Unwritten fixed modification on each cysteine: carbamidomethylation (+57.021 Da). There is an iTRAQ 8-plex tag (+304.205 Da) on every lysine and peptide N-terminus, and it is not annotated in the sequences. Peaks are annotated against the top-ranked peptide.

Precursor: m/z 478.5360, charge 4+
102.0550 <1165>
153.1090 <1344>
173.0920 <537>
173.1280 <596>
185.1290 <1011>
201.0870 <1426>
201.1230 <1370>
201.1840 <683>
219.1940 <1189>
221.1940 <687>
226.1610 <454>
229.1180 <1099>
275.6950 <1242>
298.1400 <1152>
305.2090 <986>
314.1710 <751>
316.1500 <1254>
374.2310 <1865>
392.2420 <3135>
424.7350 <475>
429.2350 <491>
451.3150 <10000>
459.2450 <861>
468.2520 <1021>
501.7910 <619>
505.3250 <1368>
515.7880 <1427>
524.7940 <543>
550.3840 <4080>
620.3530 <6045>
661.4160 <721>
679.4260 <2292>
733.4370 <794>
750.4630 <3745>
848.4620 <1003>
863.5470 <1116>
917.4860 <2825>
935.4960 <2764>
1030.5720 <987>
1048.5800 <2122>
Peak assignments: [(451.3150, "y1 +K"), (226.1610, "y1(2+)"), (550.3840, "y2 +V"), (275.6950, "y2(2+)"), (679.4260, "y3 +E"), (750.4630, "y4 +A"), (863.5470, "y5 +I"), (392.2420, "b1 +S"), (505.3250, "b2 +L"), (620.3530, "b3 +D"), (733.4370, "b4 +L"), (848.4620, "b5 +D"), (935.4960, "b6 +S"), (1048.5800, "b7 +I"), (661.4160, "y3-H2O"), (917.4860, "b6-H2O"), (1030.5720, "b7-H2O"), (173.0920, "AE-CO internal"), (173.1280, "SI-CO internal"), (185.1290, "IA internal"), (201.0870, "AE internal"), (201.1230, "SI internal"), (229.1180, "LD internal"), (298.1400, "LDS-H2O internal"), (314.1710, "IAE internal"), (316.1500, "LDS internal"), (429.2350, "LDSI internal"), (102.0550, "imm E"), (305.2090, "intact tag")]
Matches:
* SLDLDSIIAEVK	near certain, 99%
Modified residues: only the fixed ones; Formula: C71[13C]14H147N19[15N]2O27; Mass error: -1.9 ppm; Share of listed intensity explained: 84%; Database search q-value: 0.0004; From protein: Keratin, type II cytoskeletal 1 (KRT1, P04264); Location: 344-355; Organism: Homo sapiens; Neutral mass: 1910.115 Da; Residues the ladder does not order: none

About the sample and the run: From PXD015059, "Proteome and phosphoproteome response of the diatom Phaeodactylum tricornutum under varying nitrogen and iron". The sample was obtained from Phaeodactylum tricornutum. Sample details: material: cells. Enzyme used for proteolysis: trypsin. Acquisition instrument: LTQ Orbitrap Velos.